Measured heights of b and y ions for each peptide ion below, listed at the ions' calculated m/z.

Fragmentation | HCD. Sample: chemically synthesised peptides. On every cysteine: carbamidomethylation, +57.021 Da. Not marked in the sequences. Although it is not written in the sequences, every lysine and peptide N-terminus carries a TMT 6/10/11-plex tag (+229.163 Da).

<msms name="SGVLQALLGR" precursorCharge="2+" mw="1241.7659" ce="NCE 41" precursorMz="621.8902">
<m_z>175.119 232.140 317.202 329.206 345.224 374.224 458.309 473.292 529.346 586.376 657.404 714.435 770.488 785.472 869.557 898.556 926.578 1011.640</m_z>
<rel_int>73 21 22 2 17 31 13 94 17 70 16 81 23 100 7 33 25 5</rel_int>
<annotation>"y1" "y2" "b1" "y6(2+)" "y3" "b2" "y4" "b3" "y5" "b4" "y6" "b5" "y7" "b6" "y8" "b7" "y9" "b8"</annotation>
</msms>

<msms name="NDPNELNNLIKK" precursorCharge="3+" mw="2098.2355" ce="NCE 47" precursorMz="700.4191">
<m_z>344.213 367.270 376.276 423.812 459.240 480.355 537.376 556.293 594.397 670.336 733.534 799.378 846.618 912.462 959.702 1026.505 1140.548</m_z>
<rel_int>32 1 31 2 100 2 1 6 1 15 8 15 4 3 1 3 3</rel_int>
<annotation>"b1" "y2(2+)" "y1" "y3(2+)" "b2" "y4(2+)" "y5(2+)" "b3" "y6(2+)" "b4" "y2" "b5" "y3" "b6" "y4" "b7" "b8"</annotation>
</msms>

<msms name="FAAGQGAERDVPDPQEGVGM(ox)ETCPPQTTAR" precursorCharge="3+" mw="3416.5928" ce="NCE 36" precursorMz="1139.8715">
<m_z>175.119 377.239 448.276 519.313 559.301 576.334 616.815 666.349 673.363 704.393 714.875 761.414 770.416 772.389 832.451 884.944 930.446 949.466 961.494 977.976 1027.511 1031.494 1056.021 1160.536 1232.622 1331.691 1364.593 1543.770 1874.837</m_z>
<rel_int>2 6 4 4 2 2 16 5 1 3 1 1 10 100 2 2 3 3 2 4 3 4 1 2 2 1 1 5 3</rel_int>
<annotation>"y1" "b1" "b2" "b3" "b9(2+)" "b4" "b10(2+)" "b11(2+)" "y6" "b5" "b12(2+)" "b6" "y7" "b13(2+)" "b7" "b15(2+)" "y8" "b16(2+)" "b8" "b17(2+)" "b18(2+)" "y9" "b19(2+)" "y10" "b10" "b11" "y12" "b13" "y17"</annotation>
</msms>

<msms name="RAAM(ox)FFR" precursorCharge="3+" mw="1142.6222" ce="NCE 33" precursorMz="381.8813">
<m_z>175.119 193.639 229.158 235.132 264.676 308.649 322.187 338.194 411.728 469.256 485.263 528.346 616.291</m_z>
<rel_int>65 39 11 10 12 1 62 19 19 100 7 2 6</rel_int>
<annotation>"y1" "b1(2+)" "b2(2+)" "y3(2+)" "b3(2+)" "y4(2+)" "y2" "b4(2+)" "b5(2+)" "y3" "b6(2+)" "b3" "y4"</annotation>
</msms>